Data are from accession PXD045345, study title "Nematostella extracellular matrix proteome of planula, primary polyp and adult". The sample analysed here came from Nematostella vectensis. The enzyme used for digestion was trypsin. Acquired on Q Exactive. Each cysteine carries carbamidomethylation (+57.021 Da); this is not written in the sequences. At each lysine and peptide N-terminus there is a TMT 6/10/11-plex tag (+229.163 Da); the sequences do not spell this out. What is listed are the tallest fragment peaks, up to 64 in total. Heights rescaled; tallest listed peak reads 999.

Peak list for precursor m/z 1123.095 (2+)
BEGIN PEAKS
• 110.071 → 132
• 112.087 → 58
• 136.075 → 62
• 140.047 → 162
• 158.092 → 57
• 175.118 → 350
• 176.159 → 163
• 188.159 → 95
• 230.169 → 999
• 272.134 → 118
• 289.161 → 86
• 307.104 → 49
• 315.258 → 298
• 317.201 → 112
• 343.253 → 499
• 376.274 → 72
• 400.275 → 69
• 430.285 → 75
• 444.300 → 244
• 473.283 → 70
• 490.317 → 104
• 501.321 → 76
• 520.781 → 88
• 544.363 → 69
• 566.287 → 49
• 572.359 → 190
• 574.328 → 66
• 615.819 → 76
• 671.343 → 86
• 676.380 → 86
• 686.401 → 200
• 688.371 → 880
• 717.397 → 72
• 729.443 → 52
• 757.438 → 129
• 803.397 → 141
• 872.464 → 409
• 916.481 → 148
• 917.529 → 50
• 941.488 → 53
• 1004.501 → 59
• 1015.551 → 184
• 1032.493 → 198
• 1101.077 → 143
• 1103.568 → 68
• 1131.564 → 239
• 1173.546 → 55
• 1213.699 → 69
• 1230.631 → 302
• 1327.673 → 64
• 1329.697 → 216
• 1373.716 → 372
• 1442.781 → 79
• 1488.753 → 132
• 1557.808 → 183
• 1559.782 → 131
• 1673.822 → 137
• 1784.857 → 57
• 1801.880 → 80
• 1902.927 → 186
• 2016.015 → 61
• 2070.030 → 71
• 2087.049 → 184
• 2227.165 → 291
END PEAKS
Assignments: 175.118 -> y1 +R, 289.161 -> y2 +N, 473.283 -> y4 +AL, 574.328 -> y5 +T, 688.371 -> y6 +N, 803.397 -> y7 +D, 916.481 -> y8 +L, 1015.551 -> y9 +V, 1373.716 -> y12 +CVV, 1488.753 -> y13 +D, 1559.782 -> y14 +A, 1673.822 -> y15 +N, 1801.880 -> y16 +Q, 1902.927 -> y17 +T, 343.253 -> b1 +L, 444.300 -> b2 +T, 572.359 -> b3 +Q, 686.401 -> b4 +N, 757.438 -> b5 +A, 872.464 -> b6 +D, 1032.493 -> b7 +C, 1131.564 -> b8 +V, 1230.631 -> b9 +V, 1329.697 -> b10 +V, 1442.781 -> b11 +L, 1557.808 -> b12 +D, 158.092 -> y1-NH3, 272.134 -> y2-NH3, 671.343 -> y6-NH3, 1784.857 -> y16-NH3, 315.258 -> a1, 544.363 -> a3, 729.443 -> a5, 1004.501 -> a7, 1103.568 -> a8, 112.087 -> immonium R-NH3, 230.169 -> tag ion
Putative IDs: {"LTQNADCVVVLDNTALNR": "99%"}
PTMs: only the fixed ones
Chemical formula: C91[13C]4H162N27[15N]O32S
Calculated monoisotopic mass: 2244.1735 Da
Share of listed intensity explained: 75%
Neutral mass: 2244.175 Da
Order taken from the database: A15-L16